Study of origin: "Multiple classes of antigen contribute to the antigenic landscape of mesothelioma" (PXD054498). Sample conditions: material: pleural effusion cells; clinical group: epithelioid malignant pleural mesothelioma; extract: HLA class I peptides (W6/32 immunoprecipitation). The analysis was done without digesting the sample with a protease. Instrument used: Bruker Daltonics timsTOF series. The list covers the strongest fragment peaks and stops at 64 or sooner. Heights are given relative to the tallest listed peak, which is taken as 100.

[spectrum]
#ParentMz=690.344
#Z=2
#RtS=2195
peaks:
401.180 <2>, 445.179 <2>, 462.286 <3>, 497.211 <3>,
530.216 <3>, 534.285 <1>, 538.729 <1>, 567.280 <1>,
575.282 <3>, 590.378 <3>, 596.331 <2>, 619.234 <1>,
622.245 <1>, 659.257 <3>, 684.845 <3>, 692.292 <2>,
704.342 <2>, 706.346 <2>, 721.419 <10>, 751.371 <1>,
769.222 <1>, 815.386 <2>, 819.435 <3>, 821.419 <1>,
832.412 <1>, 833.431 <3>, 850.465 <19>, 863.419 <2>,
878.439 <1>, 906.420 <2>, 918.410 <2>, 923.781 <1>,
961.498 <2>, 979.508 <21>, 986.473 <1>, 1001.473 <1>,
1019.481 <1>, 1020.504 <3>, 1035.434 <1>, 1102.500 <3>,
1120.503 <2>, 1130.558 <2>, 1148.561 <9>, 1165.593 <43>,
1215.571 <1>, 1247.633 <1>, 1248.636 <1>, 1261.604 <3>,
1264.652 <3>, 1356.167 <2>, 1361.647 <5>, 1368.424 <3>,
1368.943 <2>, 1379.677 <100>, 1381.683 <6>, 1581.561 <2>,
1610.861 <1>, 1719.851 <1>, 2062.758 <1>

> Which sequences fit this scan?
* DVWEEMKTTLK [0.99]

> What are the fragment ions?
prec+ 1379.68; y9+ 1165.59; y8+ 979.51; y7+ 850.47; y6+ 721.42; y9-NH3+ 1148.56; b5+ 659.26; y10+ 1264.65; y4+ 462.29; b4+ 530.22; y5+ 590.38; y7-NH3+ 833.43; b9-H2O+ 1102.50; b7+ 918.41; y8-H2O+ 961.50; b3+ 401.18; b9+ 1120.50; y10-NH3+ M+1 1248.64; b8+ 1019.48; b8-H2O+ 1001.47; y10-NH3+ 1247.63; b10-H2O+ 1215.57

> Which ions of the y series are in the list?
y4, y5, y6, y7, y8, y9 and y10.

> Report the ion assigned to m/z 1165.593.
You are looking at y9+ at m/z 1165.593, which corresponds to the last 9 residues (WEEMKTTLK), charge 1+.

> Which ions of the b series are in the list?
b3, b4, b5, b7, b8 and b9.